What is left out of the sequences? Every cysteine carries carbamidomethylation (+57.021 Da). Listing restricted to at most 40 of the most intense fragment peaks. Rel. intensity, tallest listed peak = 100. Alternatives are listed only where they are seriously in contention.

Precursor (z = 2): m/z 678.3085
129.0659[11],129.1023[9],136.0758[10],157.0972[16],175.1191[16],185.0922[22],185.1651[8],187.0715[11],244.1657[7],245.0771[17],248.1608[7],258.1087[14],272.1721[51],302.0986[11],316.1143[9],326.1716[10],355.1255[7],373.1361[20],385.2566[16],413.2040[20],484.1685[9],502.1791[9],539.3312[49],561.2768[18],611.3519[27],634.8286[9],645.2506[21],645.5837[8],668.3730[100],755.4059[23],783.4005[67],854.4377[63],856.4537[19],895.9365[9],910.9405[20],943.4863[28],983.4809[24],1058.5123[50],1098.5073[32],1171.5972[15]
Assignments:
175.12 → y1 +R
272.17 → y2 +P
385.26 → y3 +L
611.35 → y5 +PE
668.37 → y6 +G
783.40 → y7 +D
854.44 → y8 +A
983.48 → y9 +E
1098.51 → y10 +D
129.07 → b2 +AG
258.11 → b3 +E
373.14 → b4 +D
502.18 → b5 +E
355.13 → b4-H2O
484.17 → b5-H2O
187.07 → int. GE
245.08 → int. ED
302.10 → int. GED
316.11 → int. DEA
Hits:
1. AGEDEADGPELPR (99%)
Molecular formula: C55H86N16O24
Theoretical neutral mass: 1354.6001 Da
Explained intensity: 58%
Backbone bonds with an ion: 10 of 12
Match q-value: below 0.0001

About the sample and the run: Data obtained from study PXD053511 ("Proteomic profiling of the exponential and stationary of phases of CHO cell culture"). The sample was sourced from Cricetulus griseus. Sample details: strain: CHO-K1GS (non-antibody producing); material: cell pellet; medium: CD FortiCHO with 4 mM L-glutamine; treatment: cycloheximide before harvest; dose: 100 µg/ml for 5 min; time: 96 h (exponential phase). The digestion used trypsin. Peptides were fragmented with HCD and the spectra were recorded on Orbitrap Eclipse.